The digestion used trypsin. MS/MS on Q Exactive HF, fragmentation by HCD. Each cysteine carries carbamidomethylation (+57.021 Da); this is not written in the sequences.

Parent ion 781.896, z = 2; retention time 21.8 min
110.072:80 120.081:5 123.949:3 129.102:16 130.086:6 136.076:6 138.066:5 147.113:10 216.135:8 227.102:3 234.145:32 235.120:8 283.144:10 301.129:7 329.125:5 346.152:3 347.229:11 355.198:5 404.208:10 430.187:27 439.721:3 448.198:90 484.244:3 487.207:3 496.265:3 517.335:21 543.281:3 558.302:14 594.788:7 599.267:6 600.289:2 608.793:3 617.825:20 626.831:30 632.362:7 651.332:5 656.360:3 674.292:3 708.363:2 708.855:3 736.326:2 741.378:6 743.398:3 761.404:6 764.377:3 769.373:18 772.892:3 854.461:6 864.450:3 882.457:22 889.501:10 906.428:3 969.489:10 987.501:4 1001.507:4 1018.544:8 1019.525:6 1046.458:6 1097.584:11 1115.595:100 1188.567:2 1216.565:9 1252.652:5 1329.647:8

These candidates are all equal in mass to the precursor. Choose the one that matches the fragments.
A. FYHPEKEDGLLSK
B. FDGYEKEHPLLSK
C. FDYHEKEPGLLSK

Option: A; peptide: FYHPEKEDGLLSK. Per candidate, the matched b and y ions number 18 for A, 8 for B and 10 for C.

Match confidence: 0.99
Peaks accounted for: {"147.11": "y1+ +K", "234.15": "y2+ +S", "347.23": "y3+ +L", "517.34": "y5+ +GL", "632.36": "y6+ +D", "761.40": "y7+ +E", "889.50": "y8+ +K", "1018.54": "y9+ +E", "1115.60": "y10+ +P", "558.30": "y10++", "1252.65": "y11+ +H", "626.83": "y11++", "708.36": "y12++ +Y", "448.20": "b3+ +FYH", "674.29": "b5+ +PE", "1046.46": "b8+ +KED", "1216.57": "b10+ +GL", "1329.65": "b11+ +L", "129.10": "y1-H2O+", "130.09": "y1-NH3+", "216.14": "y2-H2O+", "743.40": "y7-H2O+", "1001.51": "y9-NH3+", "1097.58": "y10-H2O+", "617.83": "y11-H2O++", "430.19": "b3-H2O+", "283.14": "a2+", "1188.57": "a10+", "772.89": "precursor-H2O++", "227.10": "int. PE", "235.12": "int. HP", "301.13": "int. YH", "355.20": "int. PEK", "484.24": "int. PEKE", "599.27": "int. PEKED", "110.07": "immonium H", "120.08": "immonium F", "136.08": "immonium Y"}